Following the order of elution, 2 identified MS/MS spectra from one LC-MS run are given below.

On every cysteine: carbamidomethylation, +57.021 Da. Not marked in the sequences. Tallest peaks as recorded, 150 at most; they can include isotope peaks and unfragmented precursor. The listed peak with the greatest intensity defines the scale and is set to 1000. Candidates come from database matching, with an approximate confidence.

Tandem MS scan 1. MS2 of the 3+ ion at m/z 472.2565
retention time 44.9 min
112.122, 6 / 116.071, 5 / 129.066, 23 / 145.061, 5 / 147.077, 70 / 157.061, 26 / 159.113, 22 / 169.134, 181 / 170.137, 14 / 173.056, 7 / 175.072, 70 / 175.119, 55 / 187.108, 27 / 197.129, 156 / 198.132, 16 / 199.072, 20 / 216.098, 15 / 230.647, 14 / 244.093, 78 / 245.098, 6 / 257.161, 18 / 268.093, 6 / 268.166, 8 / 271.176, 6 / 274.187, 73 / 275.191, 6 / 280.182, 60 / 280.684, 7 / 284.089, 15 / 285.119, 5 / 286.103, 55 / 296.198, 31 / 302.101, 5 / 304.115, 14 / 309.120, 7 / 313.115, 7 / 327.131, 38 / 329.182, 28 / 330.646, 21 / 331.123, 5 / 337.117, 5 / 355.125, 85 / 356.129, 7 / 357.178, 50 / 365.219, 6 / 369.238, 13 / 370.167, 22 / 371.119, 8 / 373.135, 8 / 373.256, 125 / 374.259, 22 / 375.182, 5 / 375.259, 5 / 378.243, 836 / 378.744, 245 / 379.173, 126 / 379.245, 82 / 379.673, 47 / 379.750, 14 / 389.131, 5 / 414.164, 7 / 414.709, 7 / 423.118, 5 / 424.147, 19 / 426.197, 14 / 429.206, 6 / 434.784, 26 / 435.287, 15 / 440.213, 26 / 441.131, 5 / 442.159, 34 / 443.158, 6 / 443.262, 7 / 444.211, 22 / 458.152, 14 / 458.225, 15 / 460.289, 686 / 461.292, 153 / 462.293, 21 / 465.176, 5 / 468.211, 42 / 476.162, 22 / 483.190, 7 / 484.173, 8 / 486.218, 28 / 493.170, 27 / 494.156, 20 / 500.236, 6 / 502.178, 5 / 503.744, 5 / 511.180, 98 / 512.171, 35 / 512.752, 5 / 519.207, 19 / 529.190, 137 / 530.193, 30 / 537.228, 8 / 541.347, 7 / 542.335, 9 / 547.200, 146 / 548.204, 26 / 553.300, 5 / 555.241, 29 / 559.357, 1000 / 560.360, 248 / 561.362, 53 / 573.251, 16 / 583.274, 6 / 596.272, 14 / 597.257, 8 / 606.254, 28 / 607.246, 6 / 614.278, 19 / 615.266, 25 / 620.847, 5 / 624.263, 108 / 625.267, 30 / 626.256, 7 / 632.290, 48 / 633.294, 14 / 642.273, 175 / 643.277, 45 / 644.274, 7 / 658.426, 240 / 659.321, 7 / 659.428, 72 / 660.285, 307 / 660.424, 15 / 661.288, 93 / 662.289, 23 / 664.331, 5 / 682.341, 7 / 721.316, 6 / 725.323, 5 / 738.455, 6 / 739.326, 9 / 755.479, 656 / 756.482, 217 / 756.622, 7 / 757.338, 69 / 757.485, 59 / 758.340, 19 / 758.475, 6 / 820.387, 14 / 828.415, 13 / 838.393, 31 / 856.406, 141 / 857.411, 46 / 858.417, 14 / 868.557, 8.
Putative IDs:
1) SSEN[Deamidated]GALPVVSVVR (confidence 0.99)
Calculated mass: 1413.7464 Da
Mass error: +0.9 ppm
Matched intensity: 85%
Protein match: Exosome complex component CSL4 (EXOSC1, Q9Y3B2)
Stretches of unproven order: N4-G5
Labelled peaks:
175.119	y1
274.187	y2
373.256	y3
460.289	y4
230.647	y4^2
559.357	y5
280.182	y5^2
658.426	y6
755.479	y7
378.243	y7^2
868.557	y8
434.784	y8^2
620.847	y12^2
175.072	b2
304.115	b3
476.162	b5
547.200	b6
660.285	b7
757.338	b8
856.406	b9
257.161	y2-NH3
443.262	y4-NH3
541.347	y5-H2O
542.335	y5-NH3
271.176	y5-H2O^2
738.455	y7-NH3
369.238	y7-H2O^2
157.061	b2-H2O
286.103	b3-H2O
458.152	b5-H2O
529.190	b6-H2O
642.273	b7-H2O
739.326	b8-H2O
838.393	b9-H2O
147.077	a2
519.207	a6
632.290	a7
828.415	a9
129.066	internal GA
145.061	internal N[Deamidated]G-CO
159.113	internal VS-CO
169.134	internal PV-CO
173.056	internal N[Deamidated]G
187.108	internal VS
197.129	internal PV
244.093	internal N[Deamidated]GA
284.089	internal EN[Deamidated]G-H2O
296.198	internal PVV
302.101	internal EN[Deamidated]G
357.178	internal N[Deamidated]GAL
373.135	internal EN[Deamidated]GA
389.131	internal SEN[Deamidated]G
170.137	internal PV-CO 13C
198.132	internal PV 13C
245.098	internal N[Deamidated]GA 13C
275.191	y2 13C
280.684	y5^2 13C
374.259	y3 13C
375.259	y3 13C2
378.744	y7^2 13C
379.245	y7^2 13C2
379.750	y7^2 13C3
435.287	y8^2 13C
461.292	y4 13C
462.293	y4 13C2
530.193	b6-H2O 13C
548.204	b6 13C
560.360	y5 13C
561.362	y5 13C2
633.294	a7 13C
643.277	b7-H2O 13C
644.274	b7-H2O 13C2
659.428	y6 13C
661.288	b7 13C
662.289	b7 13C2
756.482	y7 13C
757.485	y7 13C2
758.340	b8 13C
857.411	b9 13C
858.417	b9 13C2

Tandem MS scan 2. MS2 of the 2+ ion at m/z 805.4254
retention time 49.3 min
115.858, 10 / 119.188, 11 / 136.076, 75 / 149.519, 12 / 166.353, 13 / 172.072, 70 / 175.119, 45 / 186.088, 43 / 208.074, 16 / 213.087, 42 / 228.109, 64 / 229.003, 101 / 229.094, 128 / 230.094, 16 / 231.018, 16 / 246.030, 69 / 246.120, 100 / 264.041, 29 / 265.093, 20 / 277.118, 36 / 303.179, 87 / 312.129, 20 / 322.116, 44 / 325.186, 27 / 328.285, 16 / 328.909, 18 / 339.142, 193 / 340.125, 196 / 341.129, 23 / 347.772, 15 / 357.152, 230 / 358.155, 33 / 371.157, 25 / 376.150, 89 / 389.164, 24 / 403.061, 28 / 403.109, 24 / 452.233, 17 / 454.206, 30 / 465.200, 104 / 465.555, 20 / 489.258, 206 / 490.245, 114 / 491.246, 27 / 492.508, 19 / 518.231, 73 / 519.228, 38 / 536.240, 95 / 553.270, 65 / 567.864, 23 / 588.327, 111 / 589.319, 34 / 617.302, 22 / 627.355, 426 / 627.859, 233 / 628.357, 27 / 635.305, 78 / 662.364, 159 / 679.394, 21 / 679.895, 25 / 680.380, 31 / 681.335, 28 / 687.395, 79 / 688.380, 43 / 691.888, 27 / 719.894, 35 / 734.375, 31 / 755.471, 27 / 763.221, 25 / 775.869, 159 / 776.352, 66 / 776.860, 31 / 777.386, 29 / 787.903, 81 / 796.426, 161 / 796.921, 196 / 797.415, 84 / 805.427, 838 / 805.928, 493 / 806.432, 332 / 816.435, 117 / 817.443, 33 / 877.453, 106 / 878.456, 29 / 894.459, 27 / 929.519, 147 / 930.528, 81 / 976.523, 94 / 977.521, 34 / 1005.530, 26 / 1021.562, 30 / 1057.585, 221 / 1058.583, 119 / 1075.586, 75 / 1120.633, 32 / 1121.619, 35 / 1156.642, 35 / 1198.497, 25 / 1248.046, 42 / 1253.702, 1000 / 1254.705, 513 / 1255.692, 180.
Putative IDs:
1) GNGQPVQLQ[Deamidated]VVWQR (confidence 0.99)
Calculated mass: 1608.8372 Da
Mass error: -0.6 ppm
Matched intensity: 68%
Protein match: Exosome complex component 10 (EXOSC10, Q01780)
Stretches of unproven order: G1-N2
Labelled peaks:
175.119	y1
303.179	y2
489.258	y3
588.327	y4
687.395	y5
816.435	y6
929.519	y7
1057.585	y8
1156.642	y9
1253.702	y10
627.355	y10^2
719.894	y12^2
172.072	b2
229.094	b3
357.152	b4
454.206	b5
553.270	b6
681.335	b7
339.142	b4-H2O
340.125	b4-NH3
777.386	b8-NH3
796.426	precursor-H2O^2
796.921	precursor-NH3^2
805.427	precursor^2
186.088	internal GQ
325.186	internal QPV
341.129	b4-NH3 13C
358.155	b4 13C
627.859	y10^2 13C
628.357	y10^2 13C2
805.928	precursor^2 13C
806.432	precursor^2 13C2
817.443	y6 13C
930.528	y7 13C
1058.583	y8 13C
1254.705	y10 13C

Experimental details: organism=Homo sapiens. Protease used: trypsin. How were the ions fragmented? By HCD.